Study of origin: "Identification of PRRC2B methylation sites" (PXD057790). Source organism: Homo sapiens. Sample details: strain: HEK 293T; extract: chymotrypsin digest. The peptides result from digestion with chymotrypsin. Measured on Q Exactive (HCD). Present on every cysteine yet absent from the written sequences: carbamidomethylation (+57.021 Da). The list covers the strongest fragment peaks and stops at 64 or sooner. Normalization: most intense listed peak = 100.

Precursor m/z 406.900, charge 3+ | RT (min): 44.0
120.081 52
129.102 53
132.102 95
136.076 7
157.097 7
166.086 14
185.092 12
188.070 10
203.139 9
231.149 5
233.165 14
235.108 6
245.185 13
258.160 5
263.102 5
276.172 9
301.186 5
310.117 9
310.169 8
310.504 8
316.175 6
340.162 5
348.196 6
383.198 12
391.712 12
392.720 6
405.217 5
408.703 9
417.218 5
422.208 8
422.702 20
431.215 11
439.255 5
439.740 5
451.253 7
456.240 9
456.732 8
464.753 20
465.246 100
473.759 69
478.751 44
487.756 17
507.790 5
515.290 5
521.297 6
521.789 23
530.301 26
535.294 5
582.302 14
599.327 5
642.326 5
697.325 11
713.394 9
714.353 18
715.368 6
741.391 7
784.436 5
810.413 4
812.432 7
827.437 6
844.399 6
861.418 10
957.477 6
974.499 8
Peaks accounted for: 132.102 -> y1 | 120.081 -> imm(F) | 478.751 -> b8-H2O^2+ | 422.702 -> b7-NH3^2+ | 714.353 -> b6 | 487.756 -> b8^2+ | 582.302 -> b5-NH3 | 245.185 -> y2 | 697.325 -> b6-NH3 | 431.215 -> b7^2+ | 861.418 -> b7 | 422.208 -> b7-H2O^2+ | 974.499 -> b8 | 957.477 -> b8-NH3 | 844.399 -> b7-NH3 | 439.255 -> y7^2+ | 535.294 -> b9-H2O^2+ | 599.327 -> b5
ID: QGREKDFIIL, high
PTMs: none
Molecular formula: C55H91N15O16
Cleavages seen: 6 of 9